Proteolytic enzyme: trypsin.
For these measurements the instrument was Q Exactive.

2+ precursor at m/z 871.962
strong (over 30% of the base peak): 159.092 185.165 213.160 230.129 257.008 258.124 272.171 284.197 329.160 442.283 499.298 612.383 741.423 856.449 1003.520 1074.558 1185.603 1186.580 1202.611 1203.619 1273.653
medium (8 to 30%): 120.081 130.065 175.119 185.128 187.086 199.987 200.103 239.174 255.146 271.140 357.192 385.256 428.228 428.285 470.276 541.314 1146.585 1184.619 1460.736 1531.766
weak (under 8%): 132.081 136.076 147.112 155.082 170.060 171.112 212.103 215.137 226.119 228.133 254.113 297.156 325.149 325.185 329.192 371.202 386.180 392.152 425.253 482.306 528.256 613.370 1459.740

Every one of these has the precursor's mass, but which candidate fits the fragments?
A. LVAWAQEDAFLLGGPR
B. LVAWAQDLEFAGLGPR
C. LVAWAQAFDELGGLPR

The answer is C. Matched b and y ions stand at 13 for A, 13 for B and 16 for C.

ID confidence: 99%
Fragment annotation: 120.08 immonium F | 159.09 immonium W | 171.11 internal-VA | 175.12 y(1) | 185.17 a(2) | 200.10 internal-AQ | 213.16 b(2) | 228.13 internal-LGG | 230.13 internal-AW-CO | 255.15 y(2)-NH3 | 258.12 internal-AW | 271.14 internal-AQA | 272.17 y(2) | 284.20 b(3) | 325.19 internal-GGLP | 329.16 internal-AWA | 357.19 internal-VAW | 385.26 y(3) | 386.18 internal-WAQ | 392.15 internal-FDE | 425.25 y(4)-NH3 | 428.23 internal-VAWA | 442.28 a(4) | 470.28 b(4) | 499.30 y(5) | 541.31 b(5) | 612.38 y(6) | 741.42 y(7) | 856.45 y(8) | 1003.52 y(9) | 1074.56 y(10) | 1202.61 y(11) | 1203.62 y(11) isotope | 1273.65 y(12) | 1459.74 y(13)